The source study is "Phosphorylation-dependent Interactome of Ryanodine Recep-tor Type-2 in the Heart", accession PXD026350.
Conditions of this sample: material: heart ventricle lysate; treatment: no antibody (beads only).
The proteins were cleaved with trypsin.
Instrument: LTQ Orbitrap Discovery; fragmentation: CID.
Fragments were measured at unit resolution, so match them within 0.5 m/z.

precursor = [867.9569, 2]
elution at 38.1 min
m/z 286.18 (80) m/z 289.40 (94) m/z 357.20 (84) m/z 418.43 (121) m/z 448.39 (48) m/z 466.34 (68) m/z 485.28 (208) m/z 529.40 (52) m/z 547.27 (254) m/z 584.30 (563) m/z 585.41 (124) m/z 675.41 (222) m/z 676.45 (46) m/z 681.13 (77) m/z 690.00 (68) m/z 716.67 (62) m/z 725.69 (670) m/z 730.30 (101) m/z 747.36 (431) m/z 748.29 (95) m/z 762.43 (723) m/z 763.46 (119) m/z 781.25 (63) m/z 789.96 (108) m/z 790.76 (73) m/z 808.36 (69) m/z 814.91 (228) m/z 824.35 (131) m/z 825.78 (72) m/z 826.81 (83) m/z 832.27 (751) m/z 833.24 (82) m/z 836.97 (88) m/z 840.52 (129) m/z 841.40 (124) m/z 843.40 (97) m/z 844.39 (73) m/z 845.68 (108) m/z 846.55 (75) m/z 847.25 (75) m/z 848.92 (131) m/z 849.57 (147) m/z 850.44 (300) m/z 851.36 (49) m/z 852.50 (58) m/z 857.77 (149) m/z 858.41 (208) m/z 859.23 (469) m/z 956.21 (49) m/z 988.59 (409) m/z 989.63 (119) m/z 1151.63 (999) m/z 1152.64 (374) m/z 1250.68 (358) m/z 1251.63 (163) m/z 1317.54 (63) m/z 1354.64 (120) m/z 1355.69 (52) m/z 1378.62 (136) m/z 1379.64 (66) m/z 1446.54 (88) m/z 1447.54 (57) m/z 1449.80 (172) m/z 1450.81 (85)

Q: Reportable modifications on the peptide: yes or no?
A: Yes. Mods: carbamidomethylation on the N-terminus.

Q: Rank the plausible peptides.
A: {"(cam)-VEAQVYILSKEEGGR": "85%"}

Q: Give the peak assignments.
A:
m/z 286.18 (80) [b_2+] m/z 289.40 (94) [n/a] m/z 357.20 (84) [b_3+] m/z 418.43 (121) [n/a] m/z 448.39 (48) [n/a] m/z 466.34 (68) [n/a] m/z 485.28 (208) [b_4+] m/z 529.40 (52) [y_5-H2O+] m/z 547.27 (254) [y_5+] m/z 584.30 (563) [b_5+] m/z 585.41 (124) [b_5+ isotope] m/z 675.41 (222) [y_6+] m/z 676.45 (46) [y_6+ isotope] m/z 681.13 (77) [n/a] m/z 690.00 (68) [y_12++] m/z 716.67 (62) [n/a] m/z 725.69 (670) [y_13++] m/z 730.30 (101) [b_6-NH3+] m/z 747.36 (431) [b_6+] m/z 748.29 (95) [b_6+ isotope] m/z 762.43 (723) [y_7+] m/z 763.46 (119) [y_7+ isotope] m/z 781.25 (63) [n/a] m/z 789.96 (108) [y_14++] m/z 790.76 (73) [n/a] m/z 808.36 (69) [n/a] m/z 814.91 (228) [n/a] m/z 824.35 (131) [n/a] m/z 825.78 (72) [n/a] m/z 826.81 (83) [n/a] m/z 832.27 (751) [n/a] m/z 833.24 (82) [n/a] m/z 836.97 (88) [n/a] m/z 840.52 (129) [n/a] m/z 841.40 (124) [n/a] m/z 843.40 (97) [b_7-NH3+] m/z 844.39 (73) [n/a] m/z 845.68 (108) [n/a] m/z 846.55 (75) [n/a] m/z 847.25 (75) [n/a] m/z 848.92 (131) [n/a] m/z 849.57 (147) [n/a] m/z 850.44 (300) [n/a] m/z 851.36 (49) [n/a] m/z 852.50 (58) [n/a] m/z 857.77 (149) [n/a] m/z 858.41 (208) [y_8-NH3+] m/z 859.23 (469) [prec-H2O++] m/z 956.21 (49) [n/a] m/z 988.59 (409) [y_9+] m/z 989.63 (119) [y_9+ isotope] m/z 1151.63 (999) [y_10+] m/z 1152.64 (374) [y_10+ isotope] m/z 1250.68 (358) [y_11+] m/z 1251.63 (163) [y_11+ isotope] m/z 1317.54 (63) [n/a] m/z 1354.64 (120) [n/a] m/z 1355.69 (52) [n/a] m/z 1378.62 (136) [y_12+] m/z 1379.64 (66) [y_12+ isotope] m/z 1446.54 (88) [n/a] m/z 1447.54 (57) [n/a] m/z 1449.80 (172) [y_13+] m/z 1450.81 (85) [y_13+ isotope]

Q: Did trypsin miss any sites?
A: Total missed: 1 (after K10).

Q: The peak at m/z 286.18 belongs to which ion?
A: At m/z 286.18 the ion is b_2+, which denotes the first 2 residues (VE), charge 1+.

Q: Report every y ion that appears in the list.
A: y5, y6, y7, y9, y10, y11, y12, y13 and y14.

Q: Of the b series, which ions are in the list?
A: b2, b3, b4, b5 and b6.